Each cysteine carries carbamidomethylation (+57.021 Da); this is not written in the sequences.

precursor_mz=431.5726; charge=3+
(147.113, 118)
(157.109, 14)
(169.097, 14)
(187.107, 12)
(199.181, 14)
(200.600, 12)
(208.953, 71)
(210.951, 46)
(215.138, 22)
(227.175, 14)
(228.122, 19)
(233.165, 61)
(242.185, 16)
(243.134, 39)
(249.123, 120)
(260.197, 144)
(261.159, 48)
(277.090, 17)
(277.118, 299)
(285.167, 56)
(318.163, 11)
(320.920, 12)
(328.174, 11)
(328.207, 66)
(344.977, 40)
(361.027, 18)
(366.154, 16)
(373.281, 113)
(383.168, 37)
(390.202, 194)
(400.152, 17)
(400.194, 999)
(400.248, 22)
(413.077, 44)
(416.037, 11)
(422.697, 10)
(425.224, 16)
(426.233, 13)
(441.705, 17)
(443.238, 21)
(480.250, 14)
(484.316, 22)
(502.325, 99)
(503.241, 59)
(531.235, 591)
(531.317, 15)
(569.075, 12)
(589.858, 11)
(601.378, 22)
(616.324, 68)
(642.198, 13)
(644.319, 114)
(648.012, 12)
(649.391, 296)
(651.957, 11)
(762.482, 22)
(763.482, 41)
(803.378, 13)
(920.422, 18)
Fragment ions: 147.11 [y1 +K], 260.20 [y2 +L], 373.28 [y3 +I], 502.33 [y4 +E], 649.39 [y5 +F], 762.48 [y6 +I], 285.17 [b2 +RQ], 400.19 [b3 +D], 200.60 [b3^2+], 531.24 [b4 +M], 644.32 [b5 +I], 920.42 [b7 +FE], 242.19 [y2-H2O], 484.32 [y4-H2O], 383.17 [b3-NH3], 503.24 [a4], 616.32 [a5], 199.18 [internal IL-CO], 215.14 [internal EI-CO], 227.18 [internal IL], 233.17 [internal IF-CO], 243.13 [internal EI], 249.12 [internal FE-CO], 261.16 [internal IF], 277.12 [internal FE], 390.20 [internal IFE]
Candidate: RQDMIFEILK [99%]
Theoretical neutral mass: 1291.6958 Da; Error: +0.1 ppm; Matched intensity: 84%; From protein: Transcription termination factor Rho (rho, A0A1Z3NDS0); Position in protein: 178-187; Taxon: Bdellovibrio bacteriovorus; Stretches of unproven order: R1-Q2

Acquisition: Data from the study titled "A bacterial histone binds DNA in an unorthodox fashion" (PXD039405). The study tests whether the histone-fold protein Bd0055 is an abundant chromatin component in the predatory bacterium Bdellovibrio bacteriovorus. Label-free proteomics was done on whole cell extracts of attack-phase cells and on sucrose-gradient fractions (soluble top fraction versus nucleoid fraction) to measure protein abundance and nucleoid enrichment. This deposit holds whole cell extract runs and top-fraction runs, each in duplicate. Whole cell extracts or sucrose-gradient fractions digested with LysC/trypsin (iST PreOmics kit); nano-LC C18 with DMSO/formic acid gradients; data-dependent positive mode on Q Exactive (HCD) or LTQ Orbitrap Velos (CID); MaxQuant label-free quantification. The sample: organism: Bdellovibrio bacteriovorus; material: cells; extract: whole cell extract; method: Q Exactive, HCD, 120 min gradient. Protease: trypsin. MS/MS fragmentation: HCD.